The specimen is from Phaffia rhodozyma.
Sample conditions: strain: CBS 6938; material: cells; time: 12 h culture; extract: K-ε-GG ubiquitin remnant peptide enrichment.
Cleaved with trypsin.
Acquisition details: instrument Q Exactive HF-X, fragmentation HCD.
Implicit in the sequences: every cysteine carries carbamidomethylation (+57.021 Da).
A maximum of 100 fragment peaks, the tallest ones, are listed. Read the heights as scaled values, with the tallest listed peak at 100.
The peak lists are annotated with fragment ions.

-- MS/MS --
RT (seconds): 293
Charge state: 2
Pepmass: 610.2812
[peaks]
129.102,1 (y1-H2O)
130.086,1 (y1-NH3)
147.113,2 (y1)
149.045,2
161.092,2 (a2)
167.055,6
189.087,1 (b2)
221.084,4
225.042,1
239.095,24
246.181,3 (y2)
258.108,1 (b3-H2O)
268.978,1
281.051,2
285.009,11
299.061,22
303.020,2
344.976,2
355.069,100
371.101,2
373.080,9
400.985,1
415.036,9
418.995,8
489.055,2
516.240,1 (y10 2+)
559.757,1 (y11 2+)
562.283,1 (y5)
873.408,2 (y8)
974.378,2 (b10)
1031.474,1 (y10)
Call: TSSASSHSNDVK
Assignment confidence: 90%
Explained intensity: 9%